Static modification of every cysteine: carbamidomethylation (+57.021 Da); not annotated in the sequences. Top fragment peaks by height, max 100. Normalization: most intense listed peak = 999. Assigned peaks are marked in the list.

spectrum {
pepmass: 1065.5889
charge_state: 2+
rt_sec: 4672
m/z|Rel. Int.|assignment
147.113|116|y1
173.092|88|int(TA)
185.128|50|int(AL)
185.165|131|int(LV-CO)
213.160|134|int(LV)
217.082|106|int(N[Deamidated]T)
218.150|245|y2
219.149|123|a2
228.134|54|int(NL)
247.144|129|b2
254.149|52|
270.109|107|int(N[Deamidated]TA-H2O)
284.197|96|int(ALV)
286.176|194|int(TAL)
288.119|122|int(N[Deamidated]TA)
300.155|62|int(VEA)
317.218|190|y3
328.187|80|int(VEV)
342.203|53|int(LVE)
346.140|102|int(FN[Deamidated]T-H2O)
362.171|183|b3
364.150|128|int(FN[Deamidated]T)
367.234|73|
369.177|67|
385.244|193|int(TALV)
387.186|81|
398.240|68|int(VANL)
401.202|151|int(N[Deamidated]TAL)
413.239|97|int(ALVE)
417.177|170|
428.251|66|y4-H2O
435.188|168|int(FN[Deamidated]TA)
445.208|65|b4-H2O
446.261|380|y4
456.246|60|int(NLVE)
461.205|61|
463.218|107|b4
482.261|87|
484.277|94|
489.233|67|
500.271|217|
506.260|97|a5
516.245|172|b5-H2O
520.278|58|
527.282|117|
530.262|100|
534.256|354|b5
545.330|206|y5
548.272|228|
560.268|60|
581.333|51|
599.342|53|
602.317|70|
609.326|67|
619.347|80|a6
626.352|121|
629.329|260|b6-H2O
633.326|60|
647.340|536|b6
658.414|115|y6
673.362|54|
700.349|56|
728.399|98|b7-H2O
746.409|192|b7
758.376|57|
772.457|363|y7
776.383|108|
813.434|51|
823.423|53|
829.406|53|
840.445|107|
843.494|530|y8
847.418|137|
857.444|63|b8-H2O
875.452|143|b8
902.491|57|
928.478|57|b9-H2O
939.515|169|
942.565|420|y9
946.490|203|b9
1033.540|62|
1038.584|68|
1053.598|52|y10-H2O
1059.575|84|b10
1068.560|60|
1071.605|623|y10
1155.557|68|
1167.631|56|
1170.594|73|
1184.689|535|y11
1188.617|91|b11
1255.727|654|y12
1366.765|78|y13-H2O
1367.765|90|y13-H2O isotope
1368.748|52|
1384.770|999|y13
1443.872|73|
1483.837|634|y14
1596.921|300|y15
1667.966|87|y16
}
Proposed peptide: VFN[Deamidated]TALVEALEVANLVEVAK
Reliability: 99%
Molecular formula: C97H160N22O31
Mass error: +0.6 ppm
Bonds covered: 18 of 19
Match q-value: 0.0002
Precursor neutral mass: 2129.163 Da

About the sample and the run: Sample from Cupriavidus necator H16. The sample: strain: H16 (DSM 428); genome: GCA_000009285.2; material: whole cells; setting: chemostat steady state; medium: minimal medium, ammonium limitation (fructose carbon source); dilution rate: 0.25 per hour. The proteins underwent trypsin digestion. Spectra were recorded on Q Exactive HF using HCD fragmentation.